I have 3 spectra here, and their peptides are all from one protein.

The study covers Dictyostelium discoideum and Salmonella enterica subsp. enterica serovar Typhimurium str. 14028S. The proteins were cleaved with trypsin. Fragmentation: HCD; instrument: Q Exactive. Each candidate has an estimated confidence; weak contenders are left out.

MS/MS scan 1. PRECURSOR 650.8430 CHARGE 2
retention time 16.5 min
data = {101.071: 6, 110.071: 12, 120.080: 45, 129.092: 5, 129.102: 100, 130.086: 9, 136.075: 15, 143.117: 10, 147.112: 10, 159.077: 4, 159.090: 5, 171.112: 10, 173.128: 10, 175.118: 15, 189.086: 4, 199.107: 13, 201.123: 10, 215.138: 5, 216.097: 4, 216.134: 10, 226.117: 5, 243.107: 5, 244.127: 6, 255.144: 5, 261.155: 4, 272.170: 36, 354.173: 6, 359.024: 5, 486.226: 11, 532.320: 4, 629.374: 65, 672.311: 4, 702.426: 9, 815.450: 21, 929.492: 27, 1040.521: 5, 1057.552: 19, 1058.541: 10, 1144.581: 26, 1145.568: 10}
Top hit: (cam)-VSQNWPFIPR 85%
Interpreted peaks: 175.118 y1; 272.170 y2; 532.320 y4; 629.374 y5; 815.450 y6; 929.492 y7; 1057.552 y8; 1144.581 y9; 244.127 b2; 486.226 b4; 672.311 b5; 255.144 y2-NH3; 1040.521 y8-NH3; 226.117 b2-H2O; 354.173 b3-H2O; 129.102 a1; 216.134 a2; 216.097 internal SQ; 243.107 internal QN; 101.071 Imm-Q; 120.080 Imm-F; 159.090 Imm-W

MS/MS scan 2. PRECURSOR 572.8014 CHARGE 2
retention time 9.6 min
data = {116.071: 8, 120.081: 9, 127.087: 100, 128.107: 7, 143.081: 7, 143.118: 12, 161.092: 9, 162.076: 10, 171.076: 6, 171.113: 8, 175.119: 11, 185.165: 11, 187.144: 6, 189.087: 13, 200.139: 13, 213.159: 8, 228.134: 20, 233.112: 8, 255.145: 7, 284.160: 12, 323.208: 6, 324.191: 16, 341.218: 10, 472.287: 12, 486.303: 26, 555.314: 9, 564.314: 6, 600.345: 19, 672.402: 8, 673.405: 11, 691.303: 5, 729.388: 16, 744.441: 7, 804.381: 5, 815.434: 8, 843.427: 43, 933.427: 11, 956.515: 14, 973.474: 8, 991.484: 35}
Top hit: STINENPLTR 99%
Interpreted peaks: 175.119 y1; 486.303 y4; 600.345 y5; 729.388 y6; 843.427 y7; 956.515 y8; 189.087 b2; 171.076 b2-H2O; 284.160 b3-H2O; 161.092 a2

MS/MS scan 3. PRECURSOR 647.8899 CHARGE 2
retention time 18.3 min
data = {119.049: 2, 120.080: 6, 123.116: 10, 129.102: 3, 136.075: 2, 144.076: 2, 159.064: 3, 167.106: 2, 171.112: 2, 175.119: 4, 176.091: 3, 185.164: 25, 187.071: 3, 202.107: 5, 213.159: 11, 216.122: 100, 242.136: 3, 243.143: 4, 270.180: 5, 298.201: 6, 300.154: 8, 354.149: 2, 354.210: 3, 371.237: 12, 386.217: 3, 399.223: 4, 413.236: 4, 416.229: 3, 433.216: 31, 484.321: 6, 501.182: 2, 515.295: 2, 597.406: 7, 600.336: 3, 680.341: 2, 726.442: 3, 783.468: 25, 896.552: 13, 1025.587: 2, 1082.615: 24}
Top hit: VLGELGQ(deam)IIPVR 99%
Interpreted peaks: 175.119 y1; 371.237 y3; 484.321 y4; 597.406 y5; 726.442 y6; 783.468 y7; 896.552 y8; 1025.587 y9; 1082.615 y10; 213.159 b2; 270.180 b3; 399.223 b4; 354.210 y3-NH3; 185.164 a2; 300.154 internal LGE; 413.236 internal LGEL

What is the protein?
NADH dehydrogenase [ubiquinone] 1 alpha subcomplex subunit 9, mitochondrial (ndufa9, Q559Z0, Dictyostelium discoideum).

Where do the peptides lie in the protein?
STINENPLTR (19-28), VLGELGQIIPVR (82-93), VSQNWPFIPR (204-213).

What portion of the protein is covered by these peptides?
9% of the sequence (32 out of 356 residues).